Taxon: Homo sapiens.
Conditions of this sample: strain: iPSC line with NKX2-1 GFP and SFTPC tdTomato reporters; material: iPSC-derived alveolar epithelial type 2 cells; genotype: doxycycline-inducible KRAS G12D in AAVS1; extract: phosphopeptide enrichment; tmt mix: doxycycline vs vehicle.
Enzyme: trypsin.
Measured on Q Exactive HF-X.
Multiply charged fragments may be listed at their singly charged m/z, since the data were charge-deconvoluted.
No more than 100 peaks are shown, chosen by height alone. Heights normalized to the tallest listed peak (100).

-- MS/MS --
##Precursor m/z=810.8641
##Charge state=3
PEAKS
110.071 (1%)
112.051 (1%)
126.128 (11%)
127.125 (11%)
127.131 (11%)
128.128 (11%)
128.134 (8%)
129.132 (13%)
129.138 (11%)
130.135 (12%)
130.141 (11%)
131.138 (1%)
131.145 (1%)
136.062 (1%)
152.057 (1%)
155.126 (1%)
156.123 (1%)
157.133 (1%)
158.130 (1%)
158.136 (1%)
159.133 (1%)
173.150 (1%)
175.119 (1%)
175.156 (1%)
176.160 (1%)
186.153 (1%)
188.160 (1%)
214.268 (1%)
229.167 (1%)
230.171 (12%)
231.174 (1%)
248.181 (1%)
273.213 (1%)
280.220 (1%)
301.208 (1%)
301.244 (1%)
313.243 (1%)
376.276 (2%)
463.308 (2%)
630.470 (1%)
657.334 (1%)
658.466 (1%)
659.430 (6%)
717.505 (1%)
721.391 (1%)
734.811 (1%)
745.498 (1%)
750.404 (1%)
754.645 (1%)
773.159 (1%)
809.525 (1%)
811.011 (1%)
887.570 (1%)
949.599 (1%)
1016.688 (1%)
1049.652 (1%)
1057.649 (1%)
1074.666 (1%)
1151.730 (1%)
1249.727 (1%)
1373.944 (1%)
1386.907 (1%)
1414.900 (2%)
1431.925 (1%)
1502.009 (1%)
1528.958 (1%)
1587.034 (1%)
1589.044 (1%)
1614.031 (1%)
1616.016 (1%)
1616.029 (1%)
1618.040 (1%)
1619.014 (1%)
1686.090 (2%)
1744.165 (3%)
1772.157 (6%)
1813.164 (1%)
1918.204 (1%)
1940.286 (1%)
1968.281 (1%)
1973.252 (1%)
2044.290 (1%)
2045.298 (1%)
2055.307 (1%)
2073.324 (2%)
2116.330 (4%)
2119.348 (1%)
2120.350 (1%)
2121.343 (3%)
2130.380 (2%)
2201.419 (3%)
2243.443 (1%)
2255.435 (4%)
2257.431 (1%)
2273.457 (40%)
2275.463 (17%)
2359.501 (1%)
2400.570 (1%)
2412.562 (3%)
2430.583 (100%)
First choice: [+229.1629]-AK[+229.1629]SPSQK[+229.1629]K[+229.1629]PVSK[+229.1629], 0.90
PTMs: a TMT 6/10/11-plex tag on the N-terminus, a TMT 6/10/11-plex tag on K2, a TMT 6/10/11-plex tag on K7, a TMT 6/10/11-plex tag on K8 and a TMT 6/10/11-plex tag on K12; Formula: C96[13C]20H201N22[15N]5O27; Theoretical neutral mass: 2429.5708 Da; Precursor error: -0.1 ppm; Share of listed intensity explained: 71%; Cleavages seen: 10 of 11; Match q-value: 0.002; Source protein: Core histone macro-H2A.1 (MACROH2A1, O75367); Residues: 136-147; Protein's organism: Homo sapiens; Measured neutral mass: 2429.570 Da; Residues the ladder does not order: P9-V10
Explained peaks: 126.128 -> reporter; 127.125 -> reporter; 127.131 -> reporter; 128.128 -> reporter; 128.134 -> reporter; 129.132 -> reporter; 129.138 -> reporter; 130.135 -> reporter; 130.141 -> reporter; 131.138 -> reporter; 131.145 -> reporter; 230.171 -> whole tag; 231.174 -> whole tag M+1; 273.213 -> a1; 301.208 -> b1; 376.276 -> y1; 463.308 -> y2; 630.470 -> a2; 658.466 -> b2; 659.430 -> y4; 717.505 -> a3; 745.498 -> b3; 1016.688 -> y5; 1057.649 -> b6; 1373.944 -> y6; 1386.907 -> a7; 1414.900 -> b7; 1502.009 -> y7; 1589.044 -> y8; 1686.090 -> y9; 1744.165 -> a8; 1772.157 -> b8; 1940.286 -> a10; 1968.281 -> b10; 2055.307 -> b11; 2130.380 -> y11; 2430.583 -> p